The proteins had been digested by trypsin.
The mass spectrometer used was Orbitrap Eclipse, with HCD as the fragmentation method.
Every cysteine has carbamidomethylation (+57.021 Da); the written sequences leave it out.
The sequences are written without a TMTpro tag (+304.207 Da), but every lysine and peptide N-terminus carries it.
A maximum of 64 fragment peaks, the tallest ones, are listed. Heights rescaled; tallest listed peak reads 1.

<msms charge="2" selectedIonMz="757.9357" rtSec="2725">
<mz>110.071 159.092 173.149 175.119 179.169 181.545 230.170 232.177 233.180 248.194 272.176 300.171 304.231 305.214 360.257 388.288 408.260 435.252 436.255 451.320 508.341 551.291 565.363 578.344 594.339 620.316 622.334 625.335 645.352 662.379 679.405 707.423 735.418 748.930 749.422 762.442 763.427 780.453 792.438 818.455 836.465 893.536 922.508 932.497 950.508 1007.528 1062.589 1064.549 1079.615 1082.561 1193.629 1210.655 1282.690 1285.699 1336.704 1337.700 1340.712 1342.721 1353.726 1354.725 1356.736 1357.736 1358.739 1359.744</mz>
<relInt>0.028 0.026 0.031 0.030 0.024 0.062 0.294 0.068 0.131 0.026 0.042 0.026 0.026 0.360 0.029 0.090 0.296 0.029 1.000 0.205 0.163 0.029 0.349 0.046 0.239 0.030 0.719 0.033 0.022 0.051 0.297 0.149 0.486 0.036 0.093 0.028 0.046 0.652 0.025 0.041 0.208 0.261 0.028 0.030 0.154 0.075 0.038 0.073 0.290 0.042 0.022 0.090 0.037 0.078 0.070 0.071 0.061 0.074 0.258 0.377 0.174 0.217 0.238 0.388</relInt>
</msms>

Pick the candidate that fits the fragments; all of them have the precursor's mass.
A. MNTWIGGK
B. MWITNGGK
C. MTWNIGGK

(B)
Series b and y, matched ions: 8 for A, 14 for B and 8 for C.

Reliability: secure, 99%
Peak identities:
| m/z | ion |
|---|---|
| 436.255 | b1 |
| 622.334 | b2 |
| 780.453 | y5 |
| 735.418 | b3 |
| 305.214 | whole tag |
| 565.363 | y3 |
| 679.405 | y4 |
| 408.260 | a1 |
| 1079.615 | y7 |
| 893.536 | y6 |
| 594.339 | a2 |
| 836.465 | b4 |
| 451.320 | y1 |
| 508.341 | y2 |
| 950.508 | b5 |
| 707.423 | a3 |
| 749.422 | precursor-17^2 |
| 1007.528 | b6 |
| 1064.549 | b7 |
| 662.379 | y4-17 |
| 763.427 | y5-17 |
| 272.176 | internal-WI-28 |
| 818.455 | b4-18 |
| 1062.589 | y7-17 |
| 748.930 | precursor-18^2 |
| 932.497 | b5-18 |
| 762.442 | y5-18 |
| 922.508 | a5 |
| 159.092 | imm(W) |
| 300.171 | internal-WI |